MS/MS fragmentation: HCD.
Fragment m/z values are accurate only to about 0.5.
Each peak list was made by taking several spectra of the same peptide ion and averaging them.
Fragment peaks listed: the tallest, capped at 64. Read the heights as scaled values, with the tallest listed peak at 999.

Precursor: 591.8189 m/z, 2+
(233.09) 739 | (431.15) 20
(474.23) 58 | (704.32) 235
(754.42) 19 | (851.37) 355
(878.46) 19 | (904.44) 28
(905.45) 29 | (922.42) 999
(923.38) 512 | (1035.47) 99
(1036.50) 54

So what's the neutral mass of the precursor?
Taking the proton mass 1.00728 off the m/z and then multiplying by 2 gives 1181.623 Da.

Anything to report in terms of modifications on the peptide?
No modification to report.

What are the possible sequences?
{"FLAFETWLR": "99%"}

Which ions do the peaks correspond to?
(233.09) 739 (a_2) | (431.15) 20 (none)
(474.23) 58 (y_3) | (704.32) 235 (y_5)
(754.42) 19 (none) | (851.37) 355 (y_6)
(878.46) 19 (none) | (904.44) 28 (y_7-H2O)
(905.45) 29 (y_7-NH3) | (922.42) 999 (y_7)
(923.38) 512 (y_7 13C) | (1035.47) 99 (y_8)
(1036.50) 54 (y_8 13C)

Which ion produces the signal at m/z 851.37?
m/z 851.37 is identified as y_6, representing the last 6 residues (FETWLR), charge 1+.

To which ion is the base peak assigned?
m/z 922.42 is identified as y_7, representing the last 7 residues (AFETWLR), charge 1+.

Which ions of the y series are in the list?
y3, y5, y6, y7 and y8.